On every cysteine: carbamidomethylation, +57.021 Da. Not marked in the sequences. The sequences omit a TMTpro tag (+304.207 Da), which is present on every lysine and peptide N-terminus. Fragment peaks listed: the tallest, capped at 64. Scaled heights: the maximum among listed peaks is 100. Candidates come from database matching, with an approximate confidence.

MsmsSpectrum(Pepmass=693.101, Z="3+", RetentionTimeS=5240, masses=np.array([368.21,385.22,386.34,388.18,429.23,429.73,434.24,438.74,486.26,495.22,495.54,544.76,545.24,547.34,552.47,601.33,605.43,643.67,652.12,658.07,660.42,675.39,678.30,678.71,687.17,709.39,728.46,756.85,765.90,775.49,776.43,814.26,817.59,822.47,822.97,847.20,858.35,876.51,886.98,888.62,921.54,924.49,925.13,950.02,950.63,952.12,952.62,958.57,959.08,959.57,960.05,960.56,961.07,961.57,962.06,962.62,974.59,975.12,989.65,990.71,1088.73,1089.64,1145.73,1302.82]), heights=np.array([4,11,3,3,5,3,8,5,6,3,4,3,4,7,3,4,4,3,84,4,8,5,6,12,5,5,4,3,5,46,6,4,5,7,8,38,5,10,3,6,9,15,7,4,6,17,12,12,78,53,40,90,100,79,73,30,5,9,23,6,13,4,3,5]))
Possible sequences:
* ELLDTLVTAKPLR, probability 0.99
Formula: C82[13C]14H167N19[15N]4O26
Calculated mass: 2076.2804 Da
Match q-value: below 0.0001
Source protein: Bifunctional glutamine synthetase adenylyltransferase/adenylyl-removing enzyme (glnE, A0A291Q631)
Residues: 93-105
Species: Streptomyces formicae
Order not fixed by the main ion series: L6-T8, P11-L12
Annotation:
| m/z | ion |
|---|---|
| 368.21 | y3-NH3 |
| 385.22 | y3 |
| 386.34 | y3 isotope |
| 434.24 | b1 |
| 547.34 | b2 |
| 601.33 | y8++ |
| 652.12 | y9++ |
| 660.42 | b3 |
| 709.39 | y10++ |
| 765.90 | y11++ |
| 775.49 | b4 |
| 776.43 | b4 isotope |
| 817.59 | y4 |
| 822.97 | y12++ |
| 847.20 | b10++ |
| 876.51 | b5 |
| 888.62 | y5 |
| 952.12 | b12++ |
| 989.65 | y6 or b6 |
| 1088.73 | y7 or b7 |
| 1302.82 | y9 |

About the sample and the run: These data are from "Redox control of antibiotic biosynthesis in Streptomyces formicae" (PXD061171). Organism: Streptomyces formicae. Recorded for this sample: material: whole-cell biomass; medium: SFM agar; time: 5 days growth. Protease for the digest: trypsin. How were the spectra acquired? On Orbitrap Eclipse, using CID. Fragment masses are of low resolution, good to about 0.5 m/z.